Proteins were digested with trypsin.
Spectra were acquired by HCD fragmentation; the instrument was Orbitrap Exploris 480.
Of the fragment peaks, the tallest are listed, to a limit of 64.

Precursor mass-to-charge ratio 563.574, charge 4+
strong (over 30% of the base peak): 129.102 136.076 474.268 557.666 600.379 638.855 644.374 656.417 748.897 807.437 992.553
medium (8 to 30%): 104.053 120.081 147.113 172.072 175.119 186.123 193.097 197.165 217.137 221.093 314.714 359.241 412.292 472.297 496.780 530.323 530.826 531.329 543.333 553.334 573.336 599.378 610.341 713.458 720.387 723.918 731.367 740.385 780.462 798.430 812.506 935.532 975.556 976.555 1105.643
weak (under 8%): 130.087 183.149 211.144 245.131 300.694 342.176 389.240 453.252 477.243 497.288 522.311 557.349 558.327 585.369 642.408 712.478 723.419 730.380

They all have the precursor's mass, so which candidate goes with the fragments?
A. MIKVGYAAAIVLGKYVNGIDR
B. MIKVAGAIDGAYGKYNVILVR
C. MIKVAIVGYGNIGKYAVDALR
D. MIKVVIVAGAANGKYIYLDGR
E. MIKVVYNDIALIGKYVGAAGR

MIKVAIVGYGNIGKYAVDALR, option C.

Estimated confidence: 0.99
Interpreted peaks: 748.897 y14++, 136.076 immonium Y, 807.437 y7+, 638.855 y12++, 992.553 y9+, 656.417 b6+, 474.268 y4+, 644.374 y6+, 720.387 y13++, 543.333 b5+, 359.241 y3+, 573.336 y5+, 798.430 y15++, 496.780 y9++, 217.137 a2+, 193.097 internal-GY-CO, 412.292 internal-IKVA, 175.119 y1+, 1105.643 y10+, 186.123 internal-GK, 812.506 b8+, 104.053 immonium M, 935.532 y8+, 610.341 y11++, 740.385 y14-NH3++, 472.297 b4+, 172.072 internal-GN, 221.093 internal-GY, 342.176 internal-GNIG, 245.131 b2+